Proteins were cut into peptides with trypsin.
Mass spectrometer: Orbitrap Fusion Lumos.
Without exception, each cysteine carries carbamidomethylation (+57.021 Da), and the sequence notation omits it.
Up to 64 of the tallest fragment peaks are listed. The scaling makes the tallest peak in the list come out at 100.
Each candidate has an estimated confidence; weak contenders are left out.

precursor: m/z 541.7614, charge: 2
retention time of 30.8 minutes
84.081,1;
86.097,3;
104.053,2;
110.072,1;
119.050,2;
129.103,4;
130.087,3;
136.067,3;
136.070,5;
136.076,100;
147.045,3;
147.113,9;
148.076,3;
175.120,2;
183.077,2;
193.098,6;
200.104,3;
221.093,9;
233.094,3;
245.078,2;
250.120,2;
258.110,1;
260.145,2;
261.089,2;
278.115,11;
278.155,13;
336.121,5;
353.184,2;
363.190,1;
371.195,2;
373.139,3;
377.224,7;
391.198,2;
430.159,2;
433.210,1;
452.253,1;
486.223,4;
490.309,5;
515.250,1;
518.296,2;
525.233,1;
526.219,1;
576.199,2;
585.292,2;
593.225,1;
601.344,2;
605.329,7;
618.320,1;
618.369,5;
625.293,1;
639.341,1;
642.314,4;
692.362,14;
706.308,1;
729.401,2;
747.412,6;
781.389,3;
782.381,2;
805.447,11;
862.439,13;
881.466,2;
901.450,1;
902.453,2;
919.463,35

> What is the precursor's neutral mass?
By the relation M = (m/z − 1.00728) × 2, M is 1081.508 Da.

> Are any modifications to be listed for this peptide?
No, none to report.

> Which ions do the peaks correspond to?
{"imm(Y)": 136.076, "y8": 919.463, "y2": 278.155, "y7": 862.439, "b2": 221.093, "y1": 147.113, "y3": 377.224, "a2": 193.098, "y6": 747.412, "b3": 336.121, "y5": 618.369, "y4": 490.309, "internal DEQL": 486.223, "y1-18": 129.103, "y1-17": 130.087, "imm(L/I)": 86.097, "internal DEQ": 373.139, "internal EQL-18": 353.184, "internal DE": 245.078, "internal GDEQ": 430.159, "y2-18": 260.145, "y6-18": 729.401, "y5-17": 601.344, "internal EQL": 371.195, "b5-17": 576.199, "imm(M)": 104.053, "imm(K-17)": 84.081, "internal EQ": 258.110, "b6": 706.308, "y8-18": 901.450, "b5": 593.225}

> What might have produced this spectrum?
YGDEQLVMK - 0.99
Probably co-isolated: YNLSSTIER (2+, m/z 541.78): y1 175.120, b2 278.115, b3 391.198, y4 518.296, y5 605.329, y6 692.362, y7 805.447